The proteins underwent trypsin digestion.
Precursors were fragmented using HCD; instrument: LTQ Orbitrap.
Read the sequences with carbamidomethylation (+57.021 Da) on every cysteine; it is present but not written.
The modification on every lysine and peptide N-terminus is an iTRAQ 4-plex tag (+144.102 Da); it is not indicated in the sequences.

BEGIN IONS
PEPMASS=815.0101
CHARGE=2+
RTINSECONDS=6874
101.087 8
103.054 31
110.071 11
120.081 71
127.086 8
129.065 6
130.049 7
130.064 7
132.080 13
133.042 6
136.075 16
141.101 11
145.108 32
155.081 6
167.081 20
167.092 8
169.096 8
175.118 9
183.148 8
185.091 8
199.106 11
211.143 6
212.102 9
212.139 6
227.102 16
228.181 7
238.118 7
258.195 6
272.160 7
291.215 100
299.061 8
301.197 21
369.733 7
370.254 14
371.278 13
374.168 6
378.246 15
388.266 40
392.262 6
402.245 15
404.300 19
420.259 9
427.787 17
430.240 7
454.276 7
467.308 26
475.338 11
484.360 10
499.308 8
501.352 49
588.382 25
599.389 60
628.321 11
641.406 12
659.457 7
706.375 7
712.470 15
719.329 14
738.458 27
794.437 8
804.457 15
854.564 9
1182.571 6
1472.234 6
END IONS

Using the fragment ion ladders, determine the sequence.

The precursor is at m/z 815.0101, its charge is 2+, and its neutral mass is 1628.006 Da.

In the y series, reading runs from the C-terminus and begins at water plus a proton (19.018):
y1 291.215: +272.197 = K(+144.10)
y2 404.300: +113.085 = L/I
y3 501.352: +97.052 = P
y4 588.382: +87.030 = S
y6 804.457: +216.075 = a gap that may be D + T, or E + S (this step gives no order)
What is left from the last y ion to MH+: 824.56 = an unread stretch

b ladder, read from the N-terminal end, beginning with a proton (1.007):
b1 258.195: +257.188 = L/I with the terminal +144.10
b2 371.278: +113.083 = L/I
b3 484.360: +113.082 = L/I
b4 599.389: +115.029 = D
b5 712.470: +113.081 = L/I

Given the precursor mass, the b ion at 712.470 and the y ion at 804.457 break bonds that are 113.09 apart: L/I

The steps fix LLLDLL[216.075 Da]SPLK, where a mass stands for residues that they leave open. Leu and Ile weigh the same, so both are written L.

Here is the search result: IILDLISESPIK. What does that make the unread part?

SE accounts for the 216.075 gap (calc. 216.075).
Peptide mass: 1628.000 Da (calculated).

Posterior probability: 0.99
Peak identities: cleaved tag (145.108); b1 (258.195); y1 (291.215); b2 (371.278); y2 (404.300); b3 (484.360); y3 (501.352); y4 (588.382); b4 (599.389); b5 (712.470); y6 (804.457)